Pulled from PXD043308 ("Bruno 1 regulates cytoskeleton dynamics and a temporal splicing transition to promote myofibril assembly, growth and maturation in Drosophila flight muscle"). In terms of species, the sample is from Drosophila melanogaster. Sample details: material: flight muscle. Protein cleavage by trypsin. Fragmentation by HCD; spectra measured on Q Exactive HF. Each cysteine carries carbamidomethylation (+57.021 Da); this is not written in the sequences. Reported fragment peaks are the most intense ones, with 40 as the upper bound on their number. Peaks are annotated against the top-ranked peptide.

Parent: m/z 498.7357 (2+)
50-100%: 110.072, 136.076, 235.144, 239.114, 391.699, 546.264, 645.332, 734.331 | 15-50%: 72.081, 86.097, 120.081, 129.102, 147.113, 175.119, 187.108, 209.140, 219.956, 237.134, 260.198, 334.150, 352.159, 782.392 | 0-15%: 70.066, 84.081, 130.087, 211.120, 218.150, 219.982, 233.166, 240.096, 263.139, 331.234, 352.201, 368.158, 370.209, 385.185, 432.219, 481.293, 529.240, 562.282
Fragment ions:
* 72.081 = immonium V
* 84.081 = immonium K-17
* 129.102 = y1-18
* 130.087 = y1-17
* 136.076 = immonium Y
* 147.113 = y1
* 235.144 = a2
* 263.139 = b2
* 562.282 = y5
* 734.331 = y7
Likeliest peptide: YVGDEAQSK
How sure: 50%
Precursor neutral mass: 995.457 Da